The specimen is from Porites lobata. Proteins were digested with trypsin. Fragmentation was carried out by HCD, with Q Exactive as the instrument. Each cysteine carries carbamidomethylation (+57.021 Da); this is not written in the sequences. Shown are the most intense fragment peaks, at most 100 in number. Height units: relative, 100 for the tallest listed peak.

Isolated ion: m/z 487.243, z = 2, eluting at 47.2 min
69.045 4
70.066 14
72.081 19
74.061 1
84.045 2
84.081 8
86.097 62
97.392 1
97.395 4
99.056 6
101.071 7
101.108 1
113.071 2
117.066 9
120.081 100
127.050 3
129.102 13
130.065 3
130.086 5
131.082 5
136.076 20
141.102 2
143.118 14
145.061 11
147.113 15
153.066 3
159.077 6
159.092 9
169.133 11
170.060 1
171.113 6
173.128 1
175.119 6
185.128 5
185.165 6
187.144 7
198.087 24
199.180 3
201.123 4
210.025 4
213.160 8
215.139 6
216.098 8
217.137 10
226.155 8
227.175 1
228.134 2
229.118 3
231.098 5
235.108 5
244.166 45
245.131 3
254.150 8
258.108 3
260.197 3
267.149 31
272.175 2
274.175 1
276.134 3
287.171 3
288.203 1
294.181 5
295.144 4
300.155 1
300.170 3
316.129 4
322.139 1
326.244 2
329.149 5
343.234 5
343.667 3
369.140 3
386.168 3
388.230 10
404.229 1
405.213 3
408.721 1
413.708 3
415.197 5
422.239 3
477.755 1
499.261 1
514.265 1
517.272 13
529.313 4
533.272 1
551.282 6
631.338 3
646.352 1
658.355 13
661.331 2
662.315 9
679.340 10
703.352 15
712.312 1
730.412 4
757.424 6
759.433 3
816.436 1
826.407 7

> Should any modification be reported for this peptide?
No, nothing to report.

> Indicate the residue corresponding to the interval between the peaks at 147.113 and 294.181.
Gap 147.068: phenylalanine (F), residue mass 147.068.

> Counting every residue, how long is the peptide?
7 residues in total.

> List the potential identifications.
FFQEQFK (99%)

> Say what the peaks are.
84.05 imm E-H2O | 84.08 imm K-NH3 | 101.07 imm Q | 101.11 imm K | 120.08 imm F | 129.10 y1-H2O+ | 130.09 y1-NH3+ | 147.11 y1+ | 267.15 a2+ | 294.18 y2+ | 295.14 b2+ | 386.17 int(QEQ) | 404.23 y3-H2O+ | 405.21 y3-NH3+ | 413.71 y6++ | 422.24 y3+ | 533.27 y4-H2O+ | 551.28 y4+ | 661.33 y5-H2O+ | 662.32 y5-NH3+ | 679.34 y5+ | 826.41 y6+

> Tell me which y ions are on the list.
y1, y2, y3, y4, y5 and y6.